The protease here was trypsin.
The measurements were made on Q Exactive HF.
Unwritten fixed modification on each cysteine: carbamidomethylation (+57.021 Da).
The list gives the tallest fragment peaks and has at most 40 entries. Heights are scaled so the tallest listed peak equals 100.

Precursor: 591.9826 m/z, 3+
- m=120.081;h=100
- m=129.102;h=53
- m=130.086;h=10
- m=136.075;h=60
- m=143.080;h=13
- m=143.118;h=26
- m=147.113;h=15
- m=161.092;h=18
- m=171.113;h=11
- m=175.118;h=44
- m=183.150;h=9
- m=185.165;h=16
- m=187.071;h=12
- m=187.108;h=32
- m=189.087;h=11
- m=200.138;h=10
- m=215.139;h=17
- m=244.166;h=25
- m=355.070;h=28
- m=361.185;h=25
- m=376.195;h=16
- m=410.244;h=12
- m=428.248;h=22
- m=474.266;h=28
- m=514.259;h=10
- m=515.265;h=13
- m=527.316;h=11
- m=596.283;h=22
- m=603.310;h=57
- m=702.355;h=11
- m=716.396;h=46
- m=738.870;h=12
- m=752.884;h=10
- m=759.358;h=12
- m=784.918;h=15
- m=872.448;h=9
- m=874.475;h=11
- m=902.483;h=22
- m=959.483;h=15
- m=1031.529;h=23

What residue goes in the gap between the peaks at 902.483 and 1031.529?
Peak-to-peak difference 129.046; matches glutamate (E), residue mass 129.043.

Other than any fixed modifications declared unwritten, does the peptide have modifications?
None to report.

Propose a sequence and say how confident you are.
1. STQANKLESVLELGER (0.99)

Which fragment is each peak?
m/z 161.092: a(2)+
m/z 175.118: y(1)+
m/z 189.087: b(2)+
m/z 361.185: y(3)+
m/z 474.266: y(4)+
m/z 603.310: y(5)+
m/z 716.396: y(6)+
m/z 784.918: y(14)-NH3++
m/z 872.448: b(8)+
m/z 902.483: y(8)+
m/z 959.483: b(9)+
m/z 1031.529: y(9)+